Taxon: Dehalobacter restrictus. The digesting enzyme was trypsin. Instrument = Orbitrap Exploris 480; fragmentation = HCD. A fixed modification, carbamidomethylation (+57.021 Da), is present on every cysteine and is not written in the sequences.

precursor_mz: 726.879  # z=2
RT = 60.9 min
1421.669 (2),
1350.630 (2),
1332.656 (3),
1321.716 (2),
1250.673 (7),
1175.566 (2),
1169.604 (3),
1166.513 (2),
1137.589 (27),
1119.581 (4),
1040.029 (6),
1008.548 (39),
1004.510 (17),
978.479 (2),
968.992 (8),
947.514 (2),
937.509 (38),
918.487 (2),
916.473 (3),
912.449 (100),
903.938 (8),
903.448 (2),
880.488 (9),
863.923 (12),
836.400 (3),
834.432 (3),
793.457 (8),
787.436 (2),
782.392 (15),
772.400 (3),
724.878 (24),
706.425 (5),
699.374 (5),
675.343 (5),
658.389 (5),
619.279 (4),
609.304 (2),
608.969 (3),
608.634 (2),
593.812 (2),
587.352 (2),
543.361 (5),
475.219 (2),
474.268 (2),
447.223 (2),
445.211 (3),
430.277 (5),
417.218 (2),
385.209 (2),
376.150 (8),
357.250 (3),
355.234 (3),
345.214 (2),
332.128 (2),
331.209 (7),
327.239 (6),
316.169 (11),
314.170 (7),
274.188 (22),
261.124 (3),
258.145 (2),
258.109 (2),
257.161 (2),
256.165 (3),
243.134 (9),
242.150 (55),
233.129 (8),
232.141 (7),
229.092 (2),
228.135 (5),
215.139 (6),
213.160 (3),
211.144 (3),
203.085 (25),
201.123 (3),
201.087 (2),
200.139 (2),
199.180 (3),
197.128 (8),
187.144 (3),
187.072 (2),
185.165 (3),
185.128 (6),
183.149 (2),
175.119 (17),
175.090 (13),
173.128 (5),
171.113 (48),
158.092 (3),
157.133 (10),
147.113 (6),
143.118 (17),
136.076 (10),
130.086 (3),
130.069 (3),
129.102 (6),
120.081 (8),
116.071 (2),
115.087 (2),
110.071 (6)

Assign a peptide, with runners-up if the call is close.
MALEAGSSYLVVGR
Est. probability: 0.99
Alternative assignments: none in contention

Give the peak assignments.
imm. Y 136.076
y1-NH3 158.092
a2 175.090
y1 175.119
b2 203.085
y2 232.141
internal-VVG 256.165
internal-EAG 258.109
internal-ALE 314.170
b3 316.169
y3 331.209
internal-ALEA 385.209
a4 417.218
y4 430.277
b4 445.211
y5 543.361
y6 706.425
y7 793.457
y8 880.488
y9 937.509
y10 1008.548
y11-H2O 1119.581
y11 1137.589
y12 1250.673
y13 1321.716

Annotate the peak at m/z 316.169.
It is b3 at m/z 316.169: the first 3 residues (MAL), charge 1+.

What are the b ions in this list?
b2, b3 and b4.

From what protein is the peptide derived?
Orotidine 5'-phosphate decarboxylase (pyrF, A0A857DK19), residues 200 to 213.